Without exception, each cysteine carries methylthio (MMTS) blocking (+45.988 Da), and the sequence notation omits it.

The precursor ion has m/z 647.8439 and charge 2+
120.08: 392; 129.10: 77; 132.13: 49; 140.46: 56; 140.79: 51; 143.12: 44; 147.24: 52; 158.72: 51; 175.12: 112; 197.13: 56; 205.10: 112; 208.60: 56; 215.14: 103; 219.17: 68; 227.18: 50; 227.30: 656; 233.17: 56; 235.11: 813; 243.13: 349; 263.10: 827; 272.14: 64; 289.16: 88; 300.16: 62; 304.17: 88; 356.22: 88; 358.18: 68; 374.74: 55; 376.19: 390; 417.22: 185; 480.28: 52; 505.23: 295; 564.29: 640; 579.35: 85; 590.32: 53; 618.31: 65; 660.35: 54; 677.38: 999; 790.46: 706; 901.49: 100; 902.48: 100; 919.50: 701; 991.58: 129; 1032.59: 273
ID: DFLEIIFQNR (0.99)
Chemical formula: C60H91N15O17; Calculated mass: 1293.6717 Da; Neutral mass: 1293.673 Da; Residues the ladder does not order: D1-F2
Peak annotations: 677.38 y5, 263.10 b2, 235.11 a2, 790.46 y6, 919.50 y7, 564.29 y4, 120.08 immonium F, 376.19 b3, 243.13 int. LE, 505.23 b4, 1032.59 y8, 417.22 y3, 175.12 y1, 215.14 int. LE-CO, 901.49 y7-H2O, 902.48 y7-NH3, 356.22 int. LEI, 289.16 y2, 358.18 b3-H2O, 618.31 b5, 272.14 y2-NH3, 660.35 y5-NH3, 590.32 a5, 227.18 int. II

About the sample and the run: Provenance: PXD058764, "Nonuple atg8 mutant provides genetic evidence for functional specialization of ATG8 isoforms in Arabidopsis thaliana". Species: Arabidopsis thaliana. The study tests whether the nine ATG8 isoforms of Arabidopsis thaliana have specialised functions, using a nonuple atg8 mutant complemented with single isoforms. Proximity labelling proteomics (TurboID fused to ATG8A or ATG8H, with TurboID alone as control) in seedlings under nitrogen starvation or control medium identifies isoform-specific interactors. Experimental condition: strain: Col-0; material: seedlings, 7-day-old; extract: streptavidin pull-down of biotinylated proteins, on-bead trypsin digest. The peptides result from digestion with trypsin. The instrument was Orbitrap Exploris 480, and the fragmentation method was HCD.